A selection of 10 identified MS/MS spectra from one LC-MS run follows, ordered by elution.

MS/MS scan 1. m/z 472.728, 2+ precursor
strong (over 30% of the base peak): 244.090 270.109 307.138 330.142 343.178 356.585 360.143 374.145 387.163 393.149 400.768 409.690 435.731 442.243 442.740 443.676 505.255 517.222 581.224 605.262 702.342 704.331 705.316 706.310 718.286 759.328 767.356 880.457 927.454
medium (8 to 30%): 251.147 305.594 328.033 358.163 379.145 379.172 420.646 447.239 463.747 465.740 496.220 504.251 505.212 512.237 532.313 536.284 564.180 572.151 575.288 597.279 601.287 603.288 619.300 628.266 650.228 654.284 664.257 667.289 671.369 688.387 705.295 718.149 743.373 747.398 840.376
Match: LLHGDM[Oxidation]DK
Posterior probability: 90%
PTMs: oxidation on M6; Molecular formula: C39H65N11O14S; Bonds covered: 3 of 7; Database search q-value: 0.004; Neutral mass: 943.441 Da
Assignments: y5 581.224, y6 718.286, b5 536.284, y5-CH4SO 517.222, y6-CH4SO 654.284

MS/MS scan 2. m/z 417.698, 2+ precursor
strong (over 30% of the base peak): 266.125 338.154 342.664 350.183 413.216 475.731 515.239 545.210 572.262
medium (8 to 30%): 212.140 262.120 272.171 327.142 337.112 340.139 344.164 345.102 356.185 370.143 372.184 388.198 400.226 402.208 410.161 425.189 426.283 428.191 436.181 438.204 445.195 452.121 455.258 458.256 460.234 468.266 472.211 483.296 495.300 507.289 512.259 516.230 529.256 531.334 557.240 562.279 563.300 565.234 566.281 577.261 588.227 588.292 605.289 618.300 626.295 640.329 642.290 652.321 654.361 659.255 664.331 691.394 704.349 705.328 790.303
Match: AHGGFM[Oxidation]AK
Posterior probability: 85%
PTMs: oxidation on M6; Molecular formula: C36H55N11O10S; Bonds covered: 3 of 7; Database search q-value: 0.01; Neutral mass: 833.381 Da
Assignments: y4 512.259, y6 626.295, b3 266.125

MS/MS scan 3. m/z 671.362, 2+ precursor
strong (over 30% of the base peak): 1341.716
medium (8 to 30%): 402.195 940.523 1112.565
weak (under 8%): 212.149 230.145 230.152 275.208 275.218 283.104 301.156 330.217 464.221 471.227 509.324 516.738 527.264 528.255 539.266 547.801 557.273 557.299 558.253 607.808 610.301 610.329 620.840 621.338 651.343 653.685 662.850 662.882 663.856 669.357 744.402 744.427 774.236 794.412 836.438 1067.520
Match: TKGDPVAPWDKK
Posterior probability: 99%
PTMs: none; Molecular formula: C61H96N16O18; Bonds covered: 6 of 11; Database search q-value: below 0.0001; Neutral mass: 1340.709 Da
Assignments: y2 275.208, y6 744.402, y8 940.523, y10 1112.565, y11^2+ 620.840, b2 230.152, b4 402.195, b7 669.357, b10 1067.520, b7-H2O 651.343, precursor-NH3^2+ 662.850, precursor 1341.716, int PWDK 527.264, y11^2+ isotope 621.338

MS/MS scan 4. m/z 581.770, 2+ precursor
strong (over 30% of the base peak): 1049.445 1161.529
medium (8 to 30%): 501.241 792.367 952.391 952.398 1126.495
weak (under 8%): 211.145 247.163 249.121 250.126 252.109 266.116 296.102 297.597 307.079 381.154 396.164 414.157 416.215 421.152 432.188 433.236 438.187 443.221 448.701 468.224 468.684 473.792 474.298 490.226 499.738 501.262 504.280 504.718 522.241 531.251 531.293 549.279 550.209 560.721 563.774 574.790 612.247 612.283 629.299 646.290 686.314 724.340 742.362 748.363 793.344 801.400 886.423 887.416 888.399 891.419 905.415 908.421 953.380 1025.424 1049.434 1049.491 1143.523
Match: IPC[Carbamidomethyl]YQPNDR
Posterior probability: 99%
PTMs: carbamidomethylation on C3; Molecular formula: C49H75N15O16S; Bonds covered: 5 of 8; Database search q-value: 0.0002; Neutral mass: 1161.525 Da
Assignments: y4 501.241, y5 629.299, y6 792.367, y7 952.391, y8 1049.445, b2 211.145, int PC[Carbamidomethyl]Y 421.152

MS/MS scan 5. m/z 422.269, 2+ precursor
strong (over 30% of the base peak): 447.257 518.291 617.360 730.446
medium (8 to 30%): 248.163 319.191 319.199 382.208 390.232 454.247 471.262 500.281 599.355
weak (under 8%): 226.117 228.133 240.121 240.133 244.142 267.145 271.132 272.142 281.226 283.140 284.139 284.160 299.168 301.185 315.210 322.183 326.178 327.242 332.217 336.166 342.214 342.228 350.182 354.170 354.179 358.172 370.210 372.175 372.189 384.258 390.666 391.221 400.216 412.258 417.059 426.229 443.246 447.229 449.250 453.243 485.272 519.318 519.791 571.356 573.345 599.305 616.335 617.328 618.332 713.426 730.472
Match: ILVAGAATK
Posterior probability: 99%
PTMs: none; Molecular formula: C38H70N10O11; Bonds covered: 7 of 8; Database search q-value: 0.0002; Neutral mass: 842.523 Da
Assignments: y2 248.163, y3 319.199, y4 390.232, y5 447.257, y6 518.291, y7 617.360, y8 730.446, y3-H2O 301.185, y6-H2O 500.281, y7-H2O 599.355, y8-NH3 713.426, int VAG 228.133

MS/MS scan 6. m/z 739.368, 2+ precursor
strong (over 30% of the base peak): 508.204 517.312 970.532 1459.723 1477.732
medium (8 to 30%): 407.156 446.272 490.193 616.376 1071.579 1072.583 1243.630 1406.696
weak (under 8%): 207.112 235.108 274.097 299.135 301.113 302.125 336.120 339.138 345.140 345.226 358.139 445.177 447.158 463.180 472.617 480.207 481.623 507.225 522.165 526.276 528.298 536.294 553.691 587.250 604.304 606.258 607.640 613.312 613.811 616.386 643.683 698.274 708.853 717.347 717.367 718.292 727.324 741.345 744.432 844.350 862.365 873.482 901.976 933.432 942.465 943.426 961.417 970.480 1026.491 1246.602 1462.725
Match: AYGDTPEQVATLGR
Posterior probability: 99%
PTMs: none; Molecular formula: C63H100N18O23; Bonds covered: 11 of 13; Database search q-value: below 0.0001; Neutral mass: 1476.721 Da
Assignments: y3 345.226, y4 446.272, y5 517.312, y6 616.376, y7 744.432, y8 873.482, y9 970.532, y10 1071.579, y10^2+ 536.294, y12 1243.630, y13 1406.696, b2 235.108, b4 407.156, b5 508.204, b8 862.365, b9 961.417, b12 1246.602, y12-H2O^2+ 613.312, y12-NH3^2+ 613.811, b5-H2O 490.193, b6-H2O 587.250, b8-H2O 844.350, b9-H2O 943.426, a2 207.112, a5 480.207, a9 933.432, precursor 1477.732, int YGD 336.120, y10 isotope 1072.583

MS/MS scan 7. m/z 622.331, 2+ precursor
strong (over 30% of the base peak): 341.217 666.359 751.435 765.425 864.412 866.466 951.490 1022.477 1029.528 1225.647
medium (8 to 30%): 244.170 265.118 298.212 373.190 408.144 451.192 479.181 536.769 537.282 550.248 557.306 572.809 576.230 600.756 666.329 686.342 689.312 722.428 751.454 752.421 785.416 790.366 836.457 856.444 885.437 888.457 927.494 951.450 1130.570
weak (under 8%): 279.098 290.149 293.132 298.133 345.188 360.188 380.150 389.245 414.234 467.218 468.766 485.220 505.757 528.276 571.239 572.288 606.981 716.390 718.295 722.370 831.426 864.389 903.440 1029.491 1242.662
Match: LTYDPEALPPK
Posterior probability: 99%
PTMs: none; Molecular formula: C58H90N12O18; Bonds covered: 7 of 10; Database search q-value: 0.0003; Neutral mass: 1242.647 Da
Assignments: y2 244.170, y3 341.217, y7 751.435, y8 866.466, y9 1029.528, y10 1130.570, b7 790.366, b8 903.440, b3-H2O 360.188, b8-H2O 885.437

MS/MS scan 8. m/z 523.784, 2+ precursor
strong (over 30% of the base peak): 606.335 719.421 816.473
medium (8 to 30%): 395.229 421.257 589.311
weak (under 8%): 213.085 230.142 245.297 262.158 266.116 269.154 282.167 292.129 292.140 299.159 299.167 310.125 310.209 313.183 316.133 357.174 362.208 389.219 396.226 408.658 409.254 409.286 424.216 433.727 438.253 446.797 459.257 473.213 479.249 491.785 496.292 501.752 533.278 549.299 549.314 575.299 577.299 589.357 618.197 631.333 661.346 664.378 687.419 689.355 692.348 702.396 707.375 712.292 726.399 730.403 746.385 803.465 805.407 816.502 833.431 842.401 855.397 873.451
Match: ETPIGQVFR
Posterior probability: 99%
PTMs: none; Molecular formula: C47H75N13O14; Bonds covered: 5 of 8; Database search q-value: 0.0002; Neutral mass: 1045.553 Da
Assignments: y3 421.257, y4 549.314, y5 606.335, y6 719.421, y7 816.473, y5-NH3 589.311, y6-NH3 702.396, b2-H2O 213.085, b7-H2O 707.375, int PIGQ 396.226

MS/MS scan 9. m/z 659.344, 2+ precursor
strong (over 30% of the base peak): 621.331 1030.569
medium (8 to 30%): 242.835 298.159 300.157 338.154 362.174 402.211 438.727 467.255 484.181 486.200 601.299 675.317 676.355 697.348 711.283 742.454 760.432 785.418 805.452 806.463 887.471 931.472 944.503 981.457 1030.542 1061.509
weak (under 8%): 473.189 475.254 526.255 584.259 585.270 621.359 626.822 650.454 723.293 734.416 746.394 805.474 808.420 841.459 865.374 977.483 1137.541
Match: TGEPQALFDLAR
Posterior probability: 90%
PTMs: none; Molecular formula: C58H92N16O19; Bonds covered: 5 of 11; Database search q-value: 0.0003; Neutral mass: 1316.673 Da
Assignments: y5 621.331, y6 734.416, y7 805.452, y8^2+ 467.255, y9 1030.569, b6 584.259, b7 697.348

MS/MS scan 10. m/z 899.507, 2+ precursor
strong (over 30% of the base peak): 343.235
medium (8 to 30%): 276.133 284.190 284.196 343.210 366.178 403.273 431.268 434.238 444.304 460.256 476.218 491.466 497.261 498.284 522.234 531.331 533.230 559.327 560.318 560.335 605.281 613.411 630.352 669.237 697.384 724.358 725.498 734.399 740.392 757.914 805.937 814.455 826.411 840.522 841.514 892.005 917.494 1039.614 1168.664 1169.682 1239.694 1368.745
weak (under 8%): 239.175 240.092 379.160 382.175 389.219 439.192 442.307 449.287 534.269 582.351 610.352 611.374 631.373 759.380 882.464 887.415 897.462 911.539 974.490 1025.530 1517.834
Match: AVLFQAEQADLLGVPVK
Posterior probability: 99%
PTMs: none; Molecular formula: C83H136N20O24; Bonds covered: 11 of 16; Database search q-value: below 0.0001; Neutral mass: 1796.999 Da
Assignments: y3 343.235, y4 442.307, y7 725.498, y8 840.522, y9 911.539, y10 1039.614, y11 1168.664, y12 1239.694, y14^2+ 757.914, y15^2+ 814.455, b3 284.196, b4 431.268, b5 559.327, b6 630.352, y15-NH3^2+ 805.937, a4 403.273, a5 531.331, int LFQ 389.219, int LFQA 460.256, int FQAE 476.218

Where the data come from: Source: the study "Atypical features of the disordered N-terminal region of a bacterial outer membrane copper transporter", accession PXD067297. Sample origin: Caulobacter vibrioides NA1000. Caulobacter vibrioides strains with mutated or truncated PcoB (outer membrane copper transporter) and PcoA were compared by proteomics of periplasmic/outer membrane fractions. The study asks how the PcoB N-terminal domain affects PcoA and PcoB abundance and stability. Sample details: strain: NA1000; medium: PYE. The protease used was trypsin. Acquired on timsTOF Pro.